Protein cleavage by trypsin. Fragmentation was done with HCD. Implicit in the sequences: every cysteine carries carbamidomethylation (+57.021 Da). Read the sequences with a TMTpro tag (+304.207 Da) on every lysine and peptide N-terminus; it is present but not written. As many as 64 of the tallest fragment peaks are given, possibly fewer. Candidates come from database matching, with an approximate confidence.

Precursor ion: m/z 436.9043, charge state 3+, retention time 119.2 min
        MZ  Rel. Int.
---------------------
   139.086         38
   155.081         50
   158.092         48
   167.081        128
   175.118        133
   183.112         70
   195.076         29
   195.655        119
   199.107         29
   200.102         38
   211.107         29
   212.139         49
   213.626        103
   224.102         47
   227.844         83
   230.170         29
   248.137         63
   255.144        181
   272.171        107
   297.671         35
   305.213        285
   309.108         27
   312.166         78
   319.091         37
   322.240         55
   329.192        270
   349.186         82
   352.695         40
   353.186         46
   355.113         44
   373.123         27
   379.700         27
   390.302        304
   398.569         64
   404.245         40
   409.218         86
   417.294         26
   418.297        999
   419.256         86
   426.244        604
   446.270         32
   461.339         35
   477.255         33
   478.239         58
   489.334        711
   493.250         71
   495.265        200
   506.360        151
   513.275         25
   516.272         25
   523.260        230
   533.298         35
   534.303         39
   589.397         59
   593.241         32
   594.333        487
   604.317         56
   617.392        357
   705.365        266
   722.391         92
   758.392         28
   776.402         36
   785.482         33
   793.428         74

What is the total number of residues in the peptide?
It has 9 residues.

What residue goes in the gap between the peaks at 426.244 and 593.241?
The gap amounts to 166.997; the matching residue is serine (S) with phosphorylation at residue mass 166.998.

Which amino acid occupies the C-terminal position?
Arginine, R.

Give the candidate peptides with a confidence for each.
IAQVS[Phospho]PGPR (0.99)

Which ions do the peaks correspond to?
| m/z | ion |
|---|---|
| 155.081 | PG internal |
| 158.092 | y1-17 |
| 175.118 | y1 |
| 200.102 | AQ internal |
| 213.626 | y4^2+ |
| 248.137 | y5-98^2+ |
| 255.144 | y2-17 |
| 272.171 | y2 |
| 297.671 | y6-98^2+ |
| 305.213 | cleaved tag |
| 312.166 | y3-17 |
| 329.192 | y3 |
| 390.302 | a1 |
| 404.245 | prec-98^3+ |
| 409.218 | y4-17 |
| 418.297 | b1 |
| 426.244 | y4 |
| 461.339 | a2 |
| 489.334 | b2 |
| 495.265 | y5-98 |
| 589.397 | a3 |
| 593.241 | y5 |
| 594.333 | y6-98 |
| 617.392 | b3 |
| 722.391 | y7-98 |
| 785.482 | b5-98 |
| 793.428 | y8-98 |

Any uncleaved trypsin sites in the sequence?
The peptide contains none.

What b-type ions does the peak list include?
b1, b2 and b3.

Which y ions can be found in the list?
y1, y2, y3, y4 and y5.

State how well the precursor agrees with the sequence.
Calc. m/z 436.9047, error -1.0 ppm.